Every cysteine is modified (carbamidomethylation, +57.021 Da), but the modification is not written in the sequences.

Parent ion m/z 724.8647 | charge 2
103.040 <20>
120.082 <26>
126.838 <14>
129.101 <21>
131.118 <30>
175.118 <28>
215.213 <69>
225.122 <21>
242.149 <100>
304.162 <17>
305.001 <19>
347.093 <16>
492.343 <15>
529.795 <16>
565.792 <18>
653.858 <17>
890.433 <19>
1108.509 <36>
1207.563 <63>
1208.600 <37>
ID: IQVSMLNVMEER (confidence 0.90)
Mass error: -1.0 ppm; Intensity explained: 47%; Neutral mass: 1447.715 Da; Residues the ladder does not order: I1-Q2, S4-M5, L6-E10
Fragment assignments:
| m/z | ion |
|---|---|
| 175.118 | y1 |
| 225.122 | b2-NH3 |
| 242.149 | b2 |
| 304.162 | y2 |
| 890.433 | y7 |
| 1108.509 | y9 |
| 1207.563 | y10 |

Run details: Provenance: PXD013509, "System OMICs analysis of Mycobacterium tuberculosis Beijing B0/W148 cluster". Source species: Mycobacterium tuberculosis. The sample: material: cells; medium: Middlebrook 7H9 with OADC; extract: whole-cell lysate, in-gel trypsin digest. Peptides were produced with trypsin as the protease. Analysis was carried out on Q Exactive.